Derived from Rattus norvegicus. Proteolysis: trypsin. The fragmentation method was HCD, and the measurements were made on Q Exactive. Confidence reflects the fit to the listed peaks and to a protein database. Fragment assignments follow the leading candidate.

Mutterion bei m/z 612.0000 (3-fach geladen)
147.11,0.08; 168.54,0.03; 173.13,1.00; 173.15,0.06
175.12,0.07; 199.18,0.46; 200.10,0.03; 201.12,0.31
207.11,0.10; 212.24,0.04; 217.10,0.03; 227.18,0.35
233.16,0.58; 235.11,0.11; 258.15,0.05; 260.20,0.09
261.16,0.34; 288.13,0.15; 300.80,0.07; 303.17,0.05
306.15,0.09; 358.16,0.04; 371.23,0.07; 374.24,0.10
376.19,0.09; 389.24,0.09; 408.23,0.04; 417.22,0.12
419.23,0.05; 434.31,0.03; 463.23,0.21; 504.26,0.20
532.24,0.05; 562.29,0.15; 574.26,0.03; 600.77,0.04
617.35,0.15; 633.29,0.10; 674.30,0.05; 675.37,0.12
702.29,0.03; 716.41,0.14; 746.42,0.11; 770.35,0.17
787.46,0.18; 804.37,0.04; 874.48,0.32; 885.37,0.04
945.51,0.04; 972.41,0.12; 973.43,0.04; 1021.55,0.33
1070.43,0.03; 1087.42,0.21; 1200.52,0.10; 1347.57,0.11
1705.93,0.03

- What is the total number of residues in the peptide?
  Length: 19 residues.

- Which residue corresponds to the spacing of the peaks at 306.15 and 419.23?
  A gap of 113.08 fits leucine or isoleucine (L/I), residue mass 113.08.

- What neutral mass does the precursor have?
  With 1.00728 as the proton mass, (m/z − 1.00728) × 3 = 1832.978 Da.

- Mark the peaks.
  175.12 -> y1, 376.19 -> y4, 463.23 -> y5, 562.29 -> y6, 675.37 -> y7, 746.42 -> y8, 874.48 -> y9, 945.51 -> y10, 306.15 -> b3, 419.23 -> b4, 288.13 -> b3-H2O

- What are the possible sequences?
  GTFLVTQAAAQALVSSGGR
Chance of being right: 99%
Probable second peptide in the scan: SIFSAVLDELK (2+), giving 147.11 -> y1, 201.12 -> b2, 260.20 -> y2, 389.24 -> y3, 504.26 -> y4, 617.35 -> y5, 787.46 -> y7